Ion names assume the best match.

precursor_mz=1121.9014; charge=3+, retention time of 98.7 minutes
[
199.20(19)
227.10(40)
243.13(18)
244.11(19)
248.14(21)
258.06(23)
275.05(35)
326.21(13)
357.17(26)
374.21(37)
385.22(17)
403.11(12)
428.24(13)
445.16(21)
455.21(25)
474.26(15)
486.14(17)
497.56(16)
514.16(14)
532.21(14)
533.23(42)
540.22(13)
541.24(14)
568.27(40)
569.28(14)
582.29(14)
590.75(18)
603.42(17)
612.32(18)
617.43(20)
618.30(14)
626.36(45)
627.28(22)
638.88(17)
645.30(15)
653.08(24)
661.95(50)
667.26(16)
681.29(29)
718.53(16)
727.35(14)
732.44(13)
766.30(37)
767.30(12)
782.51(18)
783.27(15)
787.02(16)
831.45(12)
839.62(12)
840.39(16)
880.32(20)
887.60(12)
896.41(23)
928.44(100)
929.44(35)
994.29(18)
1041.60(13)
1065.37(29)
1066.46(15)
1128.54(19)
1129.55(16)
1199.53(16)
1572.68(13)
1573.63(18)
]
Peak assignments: 248.14 y2 +TK, 474.26 y4 +LI, 603.42 y5 +E, 732.44 y6 +E, 831.45 y7 +V, 928.44 y8 +P, 1041.60 y9 +L, 1128.54 y10 +S, 1199.53 y11 +A, 1572.68 y14 +PEF, 787.02 y14++, 275.05 b2 +HH, 403.11 b3 +Q, 667.26 b5 +TY, 766.30 b6 +V, 880.32 b7 +N, 994.29 b8 +N, 497.56 b8++, 1065.37 b9 +A, 533.23 b9++, 590.75 b10++ +N[Deamidated], 626.36 b11++ +A, 661.95 b12++ +A, 718.53 b13++ +L, 896.41 b16++ +ENL, 486.14 b4-H2O, 767.30 b6 isotope, 929.44 y8 isotope, 1066.46 b9 isotope, 1129.55 y10 isotope
Interpretation: HHQTYVNNAN[Deamidated]AALENLPEFASLPVEELITK [highly likely]
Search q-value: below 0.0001 | Precursor neutral mass: 3362.682 Da | Stretches of unproven order: T4-Y5, E14-L16, P17-F19, T29-K30

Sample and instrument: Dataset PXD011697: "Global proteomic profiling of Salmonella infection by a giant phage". The sample was prepared from Salmonella phage SPN3US. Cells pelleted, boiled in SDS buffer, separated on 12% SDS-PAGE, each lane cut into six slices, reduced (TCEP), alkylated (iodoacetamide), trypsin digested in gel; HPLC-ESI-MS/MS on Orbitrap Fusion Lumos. The sample: material: cells; medium: M9CA medium with glucose. Protein digestion was performed with trypsin. Instrument: Orbitrap Fusion Lumos. Expect fragment mass errors of up to 0.5 m/z.